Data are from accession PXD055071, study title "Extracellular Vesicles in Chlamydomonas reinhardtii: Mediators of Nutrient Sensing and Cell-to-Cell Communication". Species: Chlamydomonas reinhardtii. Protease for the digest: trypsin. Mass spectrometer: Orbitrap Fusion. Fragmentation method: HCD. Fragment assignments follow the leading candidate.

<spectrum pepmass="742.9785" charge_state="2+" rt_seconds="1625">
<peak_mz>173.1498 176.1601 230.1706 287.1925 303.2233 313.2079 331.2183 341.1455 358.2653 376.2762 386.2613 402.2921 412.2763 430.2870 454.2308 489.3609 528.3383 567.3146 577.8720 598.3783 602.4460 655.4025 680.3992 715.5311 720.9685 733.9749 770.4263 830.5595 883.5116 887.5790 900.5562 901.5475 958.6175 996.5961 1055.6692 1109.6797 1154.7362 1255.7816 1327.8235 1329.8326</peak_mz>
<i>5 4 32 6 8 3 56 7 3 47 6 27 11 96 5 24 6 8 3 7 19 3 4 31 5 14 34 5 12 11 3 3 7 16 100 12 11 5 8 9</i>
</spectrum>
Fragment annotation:
| m/z | ion |
|---|---|
| 230.1706 | intact tag |
| 303.2233 | a1 |
| 331.2183 | b1 |
| 341.1455 | internal PAGD |
| 358.2653 | y1-H2O |
| 376.2762 | y1 |
| 402.2921 | a2 |
| 412.2763 | b2-H2O |
| 430.2870 | b2 |
| 454.2308 | internal PAGDI |
| 489.3609 | y2 |
| 528.3383 | y8²⁺ |
| 567.3146 | internal PAGDIL |
| 577.8720 | y9²⁺ |
| 598.3783 | b4 |
| 602.4460 | y3 |
| 655.4025 | b5 |
| 715.5311 | y4 |
| 733.9749 | parent-H2O²⁺ |
| 770.4263 | b6 |
| 830.5595 | y5 |
| 883.5116 | b7 |
| 887.5790 | y6 |
| 958.6175 | y7 |
| 996.5961 | b8 |
| 1055.6692 | y8 |
| 1109.6797 | b9 |
| 1154.7362 | y9 |
Best match: (tmt)-TVPAGDILIK(tmt)
Reliability: 0.99
Could also be: none
Calculated mass: 1483.9380 Da | Mass error: +3.0 ppm | Backbone bonds with an ion: 9 of 9 | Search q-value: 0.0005 | Measured neutral mass: 1483.942 Da